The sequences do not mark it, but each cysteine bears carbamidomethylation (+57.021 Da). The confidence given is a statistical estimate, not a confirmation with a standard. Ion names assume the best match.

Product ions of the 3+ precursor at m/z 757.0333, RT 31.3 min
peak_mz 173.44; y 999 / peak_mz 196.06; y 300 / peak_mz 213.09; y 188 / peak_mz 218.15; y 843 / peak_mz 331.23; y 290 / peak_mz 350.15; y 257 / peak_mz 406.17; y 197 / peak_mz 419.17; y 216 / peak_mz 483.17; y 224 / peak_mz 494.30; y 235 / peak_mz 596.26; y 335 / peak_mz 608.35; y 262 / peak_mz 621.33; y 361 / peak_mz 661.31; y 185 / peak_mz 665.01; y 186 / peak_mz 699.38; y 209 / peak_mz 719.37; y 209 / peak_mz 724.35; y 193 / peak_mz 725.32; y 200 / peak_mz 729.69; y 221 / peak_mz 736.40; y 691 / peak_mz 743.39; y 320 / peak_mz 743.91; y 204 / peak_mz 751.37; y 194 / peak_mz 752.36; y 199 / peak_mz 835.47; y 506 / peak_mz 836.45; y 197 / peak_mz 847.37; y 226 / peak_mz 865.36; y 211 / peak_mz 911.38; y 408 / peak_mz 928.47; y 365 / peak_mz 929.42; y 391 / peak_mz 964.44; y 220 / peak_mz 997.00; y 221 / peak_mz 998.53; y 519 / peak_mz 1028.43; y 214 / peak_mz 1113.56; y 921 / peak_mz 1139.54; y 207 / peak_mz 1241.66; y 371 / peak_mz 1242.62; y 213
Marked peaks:
218.15  y2 +AK
331.23  y3 +L
494.30  y4 +Y
608.35  y5 +N
736.40  y6 +Q
835.47  y7 +V
998.53  y8 +Y
1113.56  y9 +D
1241.66  y10 +K
621.33  y10^2+
699.38  y12^2+ +GV
928.47  y16^2+
997.00  y17^2+ +H
665.01  y17^3+
1028.43  b9
719.37  y6-17
213.09  b2-64
350.15  b3-64
483.17  b4-18
596.26  b5-18
865.36  b8-64
964.44  b9-64
751.37  precursor-17^3+
406.17  internal QNY
Potential peptides:
* EM[Oxidation]HSLEEGVKDYVQNYLAK, 0.99
Molecular formula: C99H153N25O34S; Intensity explained: 64%; Backbone bonds with an ion: 12 of 18; Protein match: ADP-L-glycero-D-manno-heptose-6-epimerase (hldD, Q8RIA5); Location: 309-327; Precursor neutral mass: 2268.078 Da; Order not shown by the fragments: E1-M2, S4-E7, G8-V9, A18-K19

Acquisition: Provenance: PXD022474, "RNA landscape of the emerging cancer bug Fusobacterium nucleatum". The biological material was derived from Fusobacterium nucleatum subsp. nucleatum ATCC 23726. The sample: strain: ATCC 23726. Enzyme used for proteolysis: trypsin. Instrument: Orbitrap Fusion; fragmentation: HCD.